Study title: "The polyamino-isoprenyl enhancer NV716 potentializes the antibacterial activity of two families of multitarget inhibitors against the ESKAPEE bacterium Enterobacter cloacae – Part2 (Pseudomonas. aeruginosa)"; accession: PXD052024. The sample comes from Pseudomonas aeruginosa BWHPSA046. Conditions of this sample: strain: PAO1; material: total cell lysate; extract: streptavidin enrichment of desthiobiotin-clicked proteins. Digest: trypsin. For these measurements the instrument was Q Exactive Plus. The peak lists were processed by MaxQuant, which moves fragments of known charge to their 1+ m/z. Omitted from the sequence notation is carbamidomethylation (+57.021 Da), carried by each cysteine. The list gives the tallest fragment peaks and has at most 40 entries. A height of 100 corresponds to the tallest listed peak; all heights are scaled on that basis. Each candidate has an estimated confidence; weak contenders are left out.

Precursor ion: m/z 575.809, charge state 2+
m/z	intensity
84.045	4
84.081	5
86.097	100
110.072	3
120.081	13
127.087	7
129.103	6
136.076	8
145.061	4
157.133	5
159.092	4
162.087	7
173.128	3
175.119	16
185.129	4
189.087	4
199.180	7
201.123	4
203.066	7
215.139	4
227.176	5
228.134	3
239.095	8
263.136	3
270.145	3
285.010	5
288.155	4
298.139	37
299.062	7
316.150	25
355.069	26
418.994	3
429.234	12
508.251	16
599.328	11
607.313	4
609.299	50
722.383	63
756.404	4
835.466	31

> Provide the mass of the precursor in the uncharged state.
Result 1149.603 Da; calc: (m/z − 1.00728) × 2.

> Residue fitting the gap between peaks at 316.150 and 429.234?
That is a gap of 113.084, so it matches leucine or isoleucine (L/I) (residue mass 113.084).

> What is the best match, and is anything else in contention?
DSLLITFADR [99%]

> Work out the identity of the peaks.
86.097 is imm(L/I); 120.081 is imm(F); 173.128 is int(SL-CO); 175.119 is y1; 199.180 is int(LL-CO); 201.123 is int(SL); 203.066 is b2; 215.139 is int(IT); 227.176 is int(LL); 288.155 is a3; 298.139 is b3-H2O; 316.150 is b3; 429.234 is b4; 508.251 is y4; 609.299 is y5; 722.383 is y6; 835.466 is y7

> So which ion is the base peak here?
m/z 86.097, ion imm(L/I), the immonium ion of leucine or isoleucine.

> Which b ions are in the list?
b2, b3 and b4.

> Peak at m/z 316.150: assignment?
Ion: b3. m/z: 316.150. Corresponds to the first 3 residues (DSL), charge 1+.

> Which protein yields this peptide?
Flagellar brake protein FlgZ (flgZ, A0A0C7D187), residues 49 to 58 (not unique: other genes encoding it, 2).